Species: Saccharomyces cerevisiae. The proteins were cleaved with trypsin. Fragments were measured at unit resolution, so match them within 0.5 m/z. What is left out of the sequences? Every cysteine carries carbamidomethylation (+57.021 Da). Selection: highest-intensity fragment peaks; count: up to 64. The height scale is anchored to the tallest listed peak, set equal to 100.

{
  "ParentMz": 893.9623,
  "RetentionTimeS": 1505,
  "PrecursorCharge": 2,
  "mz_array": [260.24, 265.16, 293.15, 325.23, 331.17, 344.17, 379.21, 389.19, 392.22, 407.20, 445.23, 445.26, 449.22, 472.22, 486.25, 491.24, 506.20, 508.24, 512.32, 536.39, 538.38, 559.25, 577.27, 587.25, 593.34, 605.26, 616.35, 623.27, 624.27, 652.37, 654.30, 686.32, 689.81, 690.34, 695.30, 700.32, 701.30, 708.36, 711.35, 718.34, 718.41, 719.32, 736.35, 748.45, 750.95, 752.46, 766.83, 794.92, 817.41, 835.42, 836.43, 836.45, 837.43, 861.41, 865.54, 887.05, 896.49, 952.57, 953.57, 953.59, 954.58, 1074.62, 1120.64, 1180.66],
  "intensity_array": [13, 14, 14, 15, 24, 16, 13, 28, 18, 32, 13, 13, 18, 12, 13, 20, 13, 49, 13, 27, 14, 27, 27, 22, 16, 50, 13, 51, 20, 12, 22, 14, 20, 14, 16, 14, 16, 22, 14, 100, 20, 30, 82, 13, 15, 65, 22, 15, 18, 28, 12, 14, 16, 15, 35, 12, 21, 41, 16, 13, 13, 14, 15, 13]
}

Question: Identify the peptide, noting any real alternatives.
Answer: EYNTDIVSITDYILK 0.99

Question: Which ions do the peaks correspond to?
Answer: y2 260.24; a2 265.16; b2 293.15; a3 379.21; b3-H2O 389.19; b3 407.20; b4-NH3 491.24; b4 508.24; y4 536.39; b5-H2O 605.26; b5 623.27; b5 isotope 624.27; a6 708.36; b6-H2O 718.34; b6 736.35; y6 752.46; b7-H2O 817.41; b7 835.42; b7 isotope 836.43; y7 865.54; y8 952.57; y8 isotope 953.57

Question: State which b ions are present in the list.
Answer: b2, b3, b4, b5, b6 and b7.